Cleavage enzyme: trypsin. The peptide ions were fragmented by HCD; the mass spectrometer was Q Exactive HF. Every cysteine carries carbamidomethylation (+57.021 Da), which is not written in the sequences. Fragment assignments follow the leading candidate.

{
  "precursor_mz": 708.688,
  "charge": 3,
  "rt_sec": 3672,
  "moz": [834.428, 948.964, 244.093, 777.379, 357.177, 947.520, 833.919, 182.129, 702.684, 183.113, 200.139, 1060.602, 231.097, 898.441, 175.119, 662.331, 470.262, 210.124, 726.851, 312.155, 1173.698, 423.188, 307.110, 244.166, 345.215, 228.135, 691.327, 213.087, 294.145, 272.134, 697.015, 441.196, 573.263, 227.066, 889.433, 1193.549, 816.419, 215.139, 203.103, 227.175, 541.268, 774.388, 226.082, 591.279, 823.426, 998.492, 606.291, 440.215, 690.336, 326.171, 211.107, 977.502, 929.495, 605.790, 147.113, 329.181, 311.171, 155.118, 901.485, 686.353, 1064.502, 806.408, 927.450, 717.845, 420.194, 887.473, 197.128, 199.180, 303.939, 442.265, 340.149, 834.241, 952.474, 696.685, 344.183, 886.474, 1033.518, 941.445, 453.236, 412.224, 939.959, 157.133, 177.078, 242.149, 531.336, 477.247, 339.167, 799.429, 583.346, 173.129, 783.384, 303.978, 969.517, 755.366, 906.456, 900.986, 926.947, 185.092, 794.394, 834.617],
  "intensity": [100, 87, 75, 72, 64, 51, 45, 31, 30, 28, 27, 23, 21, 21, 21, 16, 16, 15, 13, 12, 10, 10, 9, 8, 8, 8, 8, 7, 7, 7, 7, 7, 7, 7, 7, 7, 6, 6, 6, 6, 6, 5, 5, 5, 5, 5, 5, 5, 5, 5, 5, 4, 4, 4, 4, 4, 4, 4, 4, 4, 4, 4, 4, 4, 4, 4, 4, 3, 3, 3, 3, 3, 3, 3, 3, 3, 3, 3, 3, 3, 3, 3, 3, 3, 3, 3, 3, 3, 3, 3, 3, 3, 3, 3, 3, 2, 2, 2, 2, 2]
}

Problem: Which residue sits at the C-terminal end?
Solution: R, that is, arginine.

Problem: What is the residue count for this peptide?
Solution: Its length is 17 residues.

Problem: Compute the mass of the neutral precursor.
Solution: The neutral mass is 2123.042 Da, from (m/z − 1.00728) × 3.

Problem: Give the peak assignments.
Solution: 175.119 is y1, 531.336 is y4, 412.224 is y6++, 952.474 is y7, 541.268 is y8++, 605.790 is y9++, 662.331 is y10++, 726.851 is y11++, 777.379 is y12++, 833.919 is y13++, 898.441 is y14++, 948.964 is y15++, 998.492 is y16++, 228.135 is b2, 329.181 is b3, 806.408 is y6-NH3, 1064.502 is y8-NH3, 1193.549 is y9-NH3, 717.845 is y11-H2O++, 889.433 is y14-H2O++, 939.959 is y15-H2O++, 210.124 is b2-H2O, 211.107 is b2-NH3, 311.171 is b3-H2O, 312.155 is b3-NH3, 440.215 is b4-H2O, 441.196 is b4-NH3, 783.384 is b7-H2O, 200.139 is a2, 702.684 is p-H2O+++, 326.171 is internal TEI-H2O, 344.183 is internal TEI, 606.291 is y9++ 13C

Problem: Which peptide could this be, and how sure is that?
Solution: QVTEITEIEEEYEISRR
P(correct): 99%
Next best: none
Probable co-eluting peptide: DQLLLGPTYATPK [z=2] - 147.113 is y1, 244.093 is b2, 244.166 is y2, 345.215 is y3, 357.177 is b3, 470.262 is b4, 583.346 is b5, 947.520 is y9, 1060.602 is y10